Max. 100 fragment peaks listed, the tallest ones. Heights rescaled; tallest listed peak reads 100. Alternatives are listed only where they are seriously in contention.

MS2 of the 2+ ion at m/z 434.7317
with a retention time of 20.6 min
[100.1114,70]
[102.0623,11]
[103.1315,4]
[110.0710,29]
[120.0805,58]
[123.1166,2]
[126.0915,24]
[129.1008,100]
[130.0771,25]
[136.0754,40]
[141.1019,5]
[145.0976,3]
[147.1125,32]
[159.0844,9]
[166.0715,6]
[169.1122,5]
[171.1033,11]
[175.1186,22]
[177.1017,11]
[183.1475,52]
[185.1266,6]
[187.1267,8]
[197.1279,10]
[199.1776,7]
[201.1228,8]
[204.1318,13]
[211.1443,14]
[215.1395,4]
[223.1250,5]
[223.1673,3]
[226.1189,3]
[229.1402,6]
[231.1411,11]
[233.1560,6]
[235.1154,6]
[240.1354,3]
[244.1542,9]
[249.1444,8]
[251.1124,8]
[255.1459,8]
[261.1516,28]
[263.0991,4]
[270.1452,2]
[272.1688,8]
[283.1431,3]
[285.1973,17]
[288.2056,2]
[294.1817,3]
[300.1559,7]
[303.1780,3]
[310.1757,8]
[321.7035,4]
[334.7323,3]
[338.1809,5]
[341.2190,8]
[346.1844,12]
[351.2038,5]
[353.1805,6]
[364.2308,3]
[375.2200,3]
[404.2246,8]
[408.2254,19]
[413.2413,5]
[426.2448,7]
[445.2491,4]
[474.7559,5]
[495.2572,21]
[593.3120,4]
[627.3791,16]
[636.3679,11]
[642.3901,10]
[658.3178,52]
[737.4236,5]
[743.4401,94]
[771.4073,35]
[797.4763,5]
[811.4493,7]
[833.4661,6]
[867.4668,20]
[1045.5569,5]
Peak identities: 120.0805 = F immonium; 129.1008 = y1-H2O; 136.0754 = Y immonium; 147.1125 = y1; 183.1475 = a2; 204.1318 = y2; 211.1443 = b2; 261.1516 = y3; 408.2254 = y4; 495.2572 = y5; 658.3178 = y6; 771.4073 = y7
Hits: {"PLYSFGGK": "99%"}
Modifications: none | Formula: C42H61N9O11 | Monoisotopic mass: 867.4491 Da | Bonds covered: 7 of 7 | Observed mass: 867.449 Da | Order not fixed by the main ion series: none

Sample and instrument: Digestion protease: trypsin.